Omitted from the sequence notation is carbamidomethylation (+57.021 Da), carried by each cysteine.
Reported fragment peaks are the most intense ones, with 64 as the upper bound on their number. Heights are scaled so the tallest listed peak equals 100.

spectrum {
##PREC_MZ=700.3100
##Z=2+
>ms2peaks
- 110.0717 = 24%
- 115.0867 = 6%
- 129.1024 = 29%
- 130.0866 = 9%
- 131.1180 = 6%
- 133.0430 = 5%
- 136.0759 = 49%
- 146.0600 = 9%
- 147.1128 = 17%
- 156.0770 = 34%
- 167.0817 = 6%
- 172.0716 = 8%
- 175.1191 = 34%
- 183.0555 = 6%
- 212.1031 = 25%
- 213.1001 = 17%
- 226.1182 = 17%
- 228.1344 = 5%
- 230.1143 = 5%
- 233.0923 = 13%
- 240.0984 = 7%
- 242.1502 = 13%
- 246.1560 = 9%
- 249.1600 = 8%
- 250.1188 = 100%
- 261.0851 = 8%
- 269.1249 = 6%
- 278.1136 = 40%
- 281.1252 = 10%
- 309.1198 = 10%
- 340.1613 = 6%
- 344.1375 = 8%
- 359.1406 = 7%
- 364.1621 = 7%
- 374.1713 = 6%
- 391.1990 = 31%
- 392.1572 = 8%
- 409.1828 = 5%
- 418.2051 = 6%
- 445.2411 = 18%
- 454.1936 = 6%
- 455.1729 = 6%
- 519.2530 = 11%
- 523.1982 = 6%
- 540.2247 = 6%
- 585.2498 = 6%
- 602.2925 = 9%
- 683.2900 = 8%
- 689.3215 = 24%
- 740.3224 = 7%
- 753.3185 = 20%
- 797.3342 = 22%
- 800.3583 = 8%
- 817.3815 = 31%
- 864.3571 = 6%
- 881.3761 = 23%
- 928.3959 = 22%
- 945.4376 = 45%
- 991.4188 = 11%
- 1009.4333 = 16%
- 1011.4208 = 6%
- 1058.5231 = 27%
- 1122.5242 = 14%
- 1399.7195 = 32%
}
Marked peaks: 175.1191 [y1 +R] | 418.2051 [y3 +NE] | 753.3185 [y6 +SM(ox)T] | 1009.4333 [y8 +QQ] | 1122.5242 [y9 +L] | 278.1136 [b2 +NY] | 391.1990 [b3 +L] | 519.2530 [b4 +Q] | 881.3761 [b7 +QSM(ox)] | 602.2925 [y5-CH4SO] | 689.3215 [y6-CH4SO] | 817.3815 [y7-CH4SO] | 945.4376 [y8-CH4SO] | 991.4188 [y8-H2O] | 1058.5231 [y9-CH4SO] | 261.0851 [b2-NH3] | 374.1713 [b3-NH3] | 864.3571 [b7-NH3] | 250.1188 [a2] | 136.0759 [imm. Y]
Putative IDs: {"NYLQQSM(ox)TNER": "strong"}
Monoisotopic mass: 1398.6198 Da; Precursor mass error: -10.2 ppm; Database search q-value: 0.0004; Specificity: one end was not made by the enzyme

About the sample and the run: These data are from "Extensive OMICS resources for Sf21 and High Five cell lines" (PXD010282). Species listed for the study: Spodoptera frugiperda and Trichoplusia ni. Sample details: strain: Sf21; material: cells; extract: tryptic peptides, high pH reversed-phase prefractionated; method: MaxQuant Andromeda peak list, HCD FTMS. Protein digestion was performed with trypsin. Where isotope peaks gave a fragment's charge, it was converted to its singly charged m/z.